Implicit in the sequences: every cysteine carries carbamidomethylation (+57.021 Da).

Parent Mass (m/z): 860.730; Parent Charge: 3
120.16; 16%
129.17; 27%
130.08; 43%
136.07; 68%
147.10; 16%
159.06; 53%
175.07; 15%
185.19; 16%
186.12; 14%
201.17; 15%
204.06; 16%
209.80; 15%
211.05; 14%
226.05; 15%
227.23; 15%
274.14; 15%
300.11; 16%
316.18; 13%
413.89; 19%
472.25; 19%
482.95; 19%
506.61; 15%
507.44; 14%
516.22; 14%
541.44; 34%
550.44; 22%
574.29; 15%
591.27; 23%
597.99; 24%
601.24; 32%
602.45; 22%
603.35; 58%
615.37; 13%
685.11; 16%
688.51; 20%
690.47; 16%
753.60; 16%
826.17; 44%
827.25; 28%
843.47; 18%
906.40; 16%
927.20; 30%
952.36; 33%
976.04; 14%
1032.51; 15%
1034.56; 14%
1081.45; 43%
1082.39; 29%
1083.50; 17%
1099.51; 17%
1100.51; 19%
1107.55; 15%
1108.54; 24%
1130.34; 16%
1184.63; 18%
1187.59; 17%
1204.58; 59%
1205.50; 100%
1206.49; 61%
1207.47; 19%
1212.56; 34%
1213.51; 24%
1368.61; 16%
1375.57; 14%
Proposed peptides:
- ERADEPQWSLYPSDSQ[+0.9840]VSEEVK, possible
Observed mass: 2579.168 Da
Matched peaks:
120.16; 16% = n/a
129.17; 27% = y1-18
130.08; 43% = y1-17
136.07; 68% = immonium Y
147.10; 16% = y1
159.06; 53% = immonium W
175.07; 15% = n/a
185.19; 16% = n/a
186.12; 14% = n/a
201.17; 15% = n/a
204.06; 16% = n/a
209.80; 15% = n/a
211.05; 14% = n/a
226.05; 15% = n/a
227.23; 15% = n/a
274.14; 15% = n/a
300.11; 16% = n/a
316.18; 13% = n/a
413.89; 19% = b7^2+
472.25; 19% = b4
482.95; 19% = n/a
506.61; 15% = n/a
507.44; 14% = n/a
516.22; 14% = n/a
541.44; 34% = n/a
550.44; 22% = b9^2+
574.29; 15% = y5-17
591.27; 23% = y5
597.99; 24% = n/a
601.24; 32% = b5
602.45; 22% = n/a
603.35; 58% = y11^2+
615.37; 13% = n/a
685.11; 16% = y12^2+
688.51; 20% = b11^2+
690.47; 16% = y6
753.60; 16% = n/a
826.17; 44% = n/a
827.25; 28% = n/a
843.47; 18% = n/a
906.40; 16% = y8
927.20; 30% = n/a
952.36; 33% = n/a
976.04; 14% = n/a
1032.51; 15% = n/a
1034.56; 14% = n/a
1081.45; 43% = b9-18
1082.39; 29% = n/a
1083.50; 17% = n/a
1099.51; 17% = b9
1100.51; 19% = n/a
1107.55; 15% = n/a
1108.54; 24% = y10
1130.34; 16% = n/a
1184.63; 18% = n/a
1187.59; 17% = n/a
1204.58; 59% = n/a
1205.50; 100% = y11
1206.49; 61% = y11 13C
1207.47; 19% = n/a
1212.56; 34% = b10
1213.51; 24% = b10 13C
1368.61; 16% = y12
1375.57; 14% = b11

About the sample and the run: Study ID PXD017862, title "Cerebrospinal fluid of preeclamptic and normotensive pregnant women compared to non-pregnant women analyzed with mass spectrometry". The sample was taken from Homo sapiens. Sample conditions: material: cerebrospinal fluid. Peptides were produced with trypsin as the protease. Recorded with HCD fragmentation (instrument: Orbitrap Fusion Lumos). Fragments were measured at unit resolution, so match them within 0.5 m/z.